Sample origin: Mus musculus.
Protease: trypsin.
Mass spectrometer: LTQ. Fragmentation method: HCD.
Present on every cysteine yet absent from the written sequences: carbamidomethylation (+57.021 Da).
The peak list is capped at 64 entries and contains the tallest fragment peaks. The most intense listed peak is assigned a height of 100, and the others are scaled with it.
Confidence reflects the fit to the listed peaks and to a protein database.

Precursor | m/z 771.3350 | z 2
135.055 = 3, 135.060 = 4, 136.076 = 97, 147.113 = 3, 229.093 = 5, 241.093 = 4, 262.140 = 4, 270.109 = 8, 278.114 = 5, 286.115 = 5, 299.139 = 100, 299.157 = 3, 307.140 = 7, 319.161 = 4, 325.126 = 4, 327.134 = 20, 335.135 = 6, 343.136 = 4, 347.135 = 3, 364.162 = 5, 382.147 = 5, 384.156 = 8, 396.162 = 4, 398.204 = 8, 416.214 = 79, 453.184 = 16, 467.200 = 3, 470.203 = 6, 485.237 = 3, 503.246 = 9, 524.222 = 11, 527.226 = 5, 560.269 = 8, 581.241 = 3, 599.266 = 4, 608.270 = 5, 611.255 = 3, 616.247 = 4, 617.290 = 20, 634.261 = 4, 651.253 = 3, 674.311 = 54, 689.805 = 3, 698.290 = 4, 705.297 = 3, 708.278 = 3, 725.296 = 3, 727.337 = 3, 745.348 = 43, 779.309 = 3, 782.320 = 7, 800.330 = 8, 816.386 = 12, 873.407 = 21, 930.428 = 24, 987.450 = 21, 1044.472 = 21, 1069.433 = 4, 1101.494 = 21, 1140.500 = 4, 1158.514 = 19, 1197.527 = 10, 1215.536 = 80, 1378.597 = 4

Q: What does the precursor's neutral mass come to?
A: The m/z less the proton mass (1.00728), all multiplied by 2, is 1540.655 Da.

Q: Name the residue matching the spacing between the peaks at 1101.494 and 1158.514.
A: The observed gap, 57.020, agrees with the residue mass of glycine (G), 57.021.

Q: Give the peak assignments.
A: {"immonium Y": 136.08, "y1": 147.11, "internal-GGGG": 229.09, "y2": 262.14, "internal-PGD": 270.11, "internal-YGG": 278.11, "a2": 299.14, "y3": 319.16, "b2": 327.13, "internal-YGGG": 335.14, "b3": 384.16, "y4-18": 398.20, "y4": 416.21, "y5-18": 485.24, "y5": 503.25, "y6": 560.27, "y17-18^2": 599.27, "y17^2": 608.27, "y7": 617.29, "b8-18": 651.25, "y8": 674.31, "y18^2": 689.81, "b9-18": 708.28, "y9-18": 727.34, "y9": 745.35, "b10-18": 779.31, "y10": 816.39, "y11": 873.41, "y12": 930.43, "y13": 987.45, "y14": 1044.47, "y15": 1101.49, "y16-18": 1140.50, "y16": 1158.51, "y17-18": 1197.53, "y17": 1215.54, "y18": 1378.60}

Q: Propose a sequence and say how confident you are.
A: YYGGGGGGGAAGGGSPGDK - almost certain, 99%